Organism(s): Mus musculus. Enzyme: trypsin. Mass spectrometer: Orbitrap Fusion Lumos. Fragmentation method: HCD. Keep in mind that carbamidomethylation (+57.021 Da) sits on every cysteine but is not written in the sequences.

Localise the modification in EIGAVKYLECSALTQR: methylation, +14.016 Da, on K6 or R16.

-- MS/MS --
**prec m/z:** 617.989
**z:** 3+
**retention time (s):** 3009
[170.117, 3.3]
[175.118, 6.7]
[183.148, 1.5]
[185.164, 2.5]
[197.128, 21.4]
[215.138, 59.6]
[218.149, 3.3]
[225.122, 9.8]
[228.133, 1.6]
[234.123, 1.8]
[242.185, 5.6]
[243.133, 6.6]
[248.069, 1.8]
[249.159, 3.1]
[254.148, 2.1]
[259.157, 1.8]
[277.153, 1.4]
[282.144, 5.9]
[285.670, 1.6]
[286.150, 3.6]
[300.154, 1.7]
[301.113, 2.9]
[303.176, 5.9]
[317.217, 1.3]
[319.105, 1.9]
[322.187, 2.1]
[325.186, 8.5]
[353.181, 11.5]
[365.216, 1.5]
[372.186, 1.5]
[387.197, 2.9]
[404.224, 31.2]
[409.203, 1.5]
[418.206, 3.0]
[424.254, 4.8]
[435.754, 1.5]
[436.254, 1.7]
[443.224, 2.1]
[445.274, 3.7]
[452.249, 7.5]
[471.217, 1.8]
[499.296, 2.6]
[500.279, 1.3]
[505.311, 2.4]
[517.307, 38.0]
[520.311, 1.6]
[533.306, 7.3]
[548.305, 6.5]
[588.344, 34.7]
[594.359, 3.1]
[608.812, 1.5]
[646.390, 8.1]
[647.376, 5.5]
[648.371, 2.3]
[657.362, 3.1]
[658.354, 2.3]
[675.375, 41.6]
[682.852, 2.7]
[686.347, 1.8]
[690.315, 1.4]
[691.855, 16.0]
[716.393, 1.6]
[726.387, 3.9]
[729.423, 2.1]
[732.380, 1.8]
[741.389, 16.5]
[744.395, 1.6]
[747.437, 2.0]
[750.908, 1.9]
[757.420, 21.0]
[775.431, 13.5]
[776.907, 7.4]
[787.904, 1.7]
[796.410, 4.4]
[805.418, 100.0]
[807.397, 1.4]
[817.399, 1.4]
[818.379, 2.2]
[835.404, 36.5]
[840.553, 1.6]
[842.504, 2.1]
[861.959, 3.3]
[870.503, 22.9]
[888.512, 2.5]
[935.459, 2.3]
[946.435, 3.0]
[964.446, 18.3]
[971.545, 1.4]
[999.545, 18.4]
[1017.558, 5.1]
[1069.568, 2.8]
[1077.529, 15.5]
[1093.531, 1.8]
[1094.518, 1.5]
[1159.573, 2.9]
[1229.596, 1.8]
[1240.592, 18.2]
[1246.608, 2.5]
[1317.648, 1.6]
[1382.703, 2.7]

K6 is the modified position, so the peptide reads EIGAVK[+14.0157]YLECSALTQR. The ions y_4 at 517.307, y_6 at 675.375 and y_7 at 835.404 fit K6 and not R16.

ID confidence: 0.90
Explained peaks: {"175.118": "y_1", "215.138": "a_2", "225.122": "b_2-H2O", "228.133": "GAV internal", "242.185": "VK[+14.0157] internal", "243.133": "b_2", "248.069": "CS internal", "249.159": "YL-CO internal", "259.157": "y_4++", "277.153": "YL internal", "282.144": "b_3-H2O", "285.670": "y_5-H2O++", "286.150": "y_2-NH3", "300.154": "b_3", "303.176": "y_2", "319.105": "CSA internal", "353.181": "b_4-H2O", "387.197": "y_3-NH3", "404.224": "y_3", "409.203": "y_7-H2O++", "418.206": "y_7++", "435.754": "b_8-H2O++", "452.249": "b_5-H2O", "499.296": "y_4-H2O", "500.279": "y_4-NH3", "517.307": "y_4", "548.305": "K[+14.0157]YLE internal", "588.344": "y_5", "594.359": "b_6-H2O", "657.362": "y_6-H2O", "658.354": "y_6-NH3", "675.375": "y_6", "682.852": "y_11-H2O++", "691.855": "y_11++", "732.380": "y_12-H2O++", "741.389": "y_12++", "747.437": "a_7", "757.420": "b_7-H2O", "775.431": "b_7", "776.907": "y_13++", "796.410": "y_14-H2O++", "805.418": "y_14++", "817.399": "y_7-H2O", "818.379": "y_7-NH3", "835.404": "y_7", "861.959": "y_15++", "870.503": "b_8-H2O", "888.512": "b_8", "946.435": "y_8-H2O", "964.446": "y_8", "999.545": "b_9-H2O", "1017.558": "b_9", "1077.529": "y_9", "1159.573": "b_10-H2O", "1240.592": "y_10", "1246.608": "b_11-H2O", "1317.648": "b_12-H2O", "1382.703": "y_11"}